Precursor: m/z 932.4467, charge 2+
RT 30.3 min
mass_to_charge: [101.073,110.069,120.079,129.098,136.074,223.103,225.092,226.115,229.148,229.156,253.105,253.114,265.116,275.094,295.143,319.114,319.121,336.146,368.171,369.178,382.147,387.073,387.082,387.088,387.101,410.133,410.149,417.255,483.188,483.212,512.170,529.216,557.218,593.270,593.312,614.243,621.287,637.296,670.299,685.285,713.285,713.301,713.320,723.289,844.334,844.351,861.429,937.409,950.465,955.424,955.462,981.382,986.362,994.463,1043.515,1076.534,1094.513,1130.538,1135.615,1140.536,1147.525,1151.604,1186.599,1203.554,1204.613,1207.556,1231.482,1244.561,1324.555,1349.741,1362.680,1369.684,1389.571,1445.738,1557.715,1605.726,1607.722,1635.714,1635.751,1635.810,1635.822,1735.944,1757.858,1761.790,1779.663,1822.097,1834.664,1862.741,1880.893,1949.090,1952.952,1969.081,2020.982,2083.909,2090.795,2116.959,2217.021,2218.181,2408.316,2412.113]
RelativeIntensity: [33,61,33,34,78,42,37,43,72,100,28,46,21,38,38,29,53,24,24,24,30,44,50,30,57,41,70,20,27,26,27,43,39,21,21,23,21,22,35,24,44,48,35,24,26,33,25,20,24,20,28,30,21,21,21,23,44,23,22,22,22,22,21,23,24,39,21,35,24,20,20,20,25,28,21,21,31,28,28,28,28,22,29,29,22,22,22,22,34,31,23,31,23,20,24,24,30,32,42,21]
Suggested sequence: MTEDHVMHLLQNADPL
Estimated probability: 90%
Mods: none | Share of listed intensity explained: 16% | Observed mass: 1862.879 Da | Residues the ladder does not order: M1-H5, Q11-D14, P15-L16
Peak assignments: 229.156 y2+ +PL, 1151.604 y10+, 614.243 b5+, 713.285 b6+ +V, 844.334 b7+ +M, 981.382 b8+ +H, 1094.513 b9+ +L, 1207.556 b10+ +L, 1635.714 b14+, 1369.684 y12-H2O+, 1607.722 a14+, 101.073 Imm-Q, 110.069 Imm-H

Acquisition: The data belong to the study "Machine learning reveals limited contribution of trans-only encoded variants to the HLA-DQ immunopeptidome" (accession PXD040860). The sample analysed here came from Homo sapiens. Was there a digestion step? No, the peptides were measured without protease treatment. The data come from TripleTOF 5600.